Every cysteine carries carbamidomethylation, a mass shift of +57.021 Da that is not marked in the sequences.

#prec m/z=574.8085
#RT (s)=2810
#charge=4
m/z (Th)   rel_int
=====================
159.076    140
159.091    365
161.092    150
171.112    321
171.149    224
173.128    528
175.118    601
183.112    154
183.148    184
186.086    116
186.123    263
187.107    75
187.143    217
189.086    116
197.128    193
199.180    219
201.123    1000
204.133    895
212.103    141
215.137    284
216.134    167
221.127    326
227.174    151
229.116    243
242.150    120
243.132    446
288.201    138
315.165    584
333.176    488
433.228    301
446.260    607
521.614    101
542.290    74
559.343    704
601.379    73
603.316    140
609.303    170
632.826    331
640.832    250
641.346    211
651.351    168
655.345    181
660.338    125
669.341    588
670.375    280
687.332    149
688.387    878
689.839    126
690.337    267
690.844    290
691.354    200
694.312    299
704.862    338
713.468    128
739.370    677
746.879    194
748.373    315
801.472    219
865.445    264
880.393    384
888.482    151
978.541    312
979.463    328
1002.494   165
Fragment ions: int(TG) = 159.076, int(ST-CO) = 161.092, int(GL) = 171.112, int(IS-CO) = 173.128, int(IS-H2O) = 183.112, int(GGA) = 186.086, y2-H2O+ = 186.123, y2-NH3+ = 187.107, int(ST) = 189.086, int(LL-CO) = 199.180, int(IS) = 201.123, y2+ = 204.133, int(LE-CO) = 215.137, int(LL) = 227.174, b3+ = 242.150, int(LE) = 243.132, y3-H2O+ = 315.165, y3+ = 333.176, b9++ = 433.228, y4+ = 446.260, b6+ = 542.290, y5+ = 559.343, b13-H2O++ = 603.316, b14++ = 640.832, b21+++ = 655.345, b15-H2O++ = 660.338, b15++ = 669.341, y6-H2O+ = 670.375, y6+ = 688.387, b16++ = 704.862, b17-H2O++ = 739.370, b17++ = 748.373, y7+ = 801.472, b9+ = 865.445, b10+ = 978.541
Possible sequences: {"AGLGDKVSHISTGGGASLELLEGK": "99%"}
Modified residues: none | Elemental formula: C98H166N28O35 | Calculated monoisotopic mass: 2295.2070 Da | Backbone bonds with an ion: 13 of 23 | Protein match: Phosphoglycerate kinase (PGK2, Q9LLY5) | Location: 415-438 | Organism: Phaeodactylum tricornutum | Observed mass: 2295.205 Da | Order not fixed by the main ion series: A1-L3, G4-K6, V7-H9, S11-G14, G23-K24

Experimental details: Source organism: Phaeodactylum tricornutum. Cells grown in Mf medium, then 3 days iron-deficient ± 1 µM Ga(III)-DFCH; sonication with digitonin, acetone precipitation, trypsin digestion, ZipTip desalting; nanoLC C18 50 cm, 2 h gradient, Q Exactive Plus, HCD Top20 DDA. Protease for the digest: trypsin. The measurements were made on Q Exactive Plus.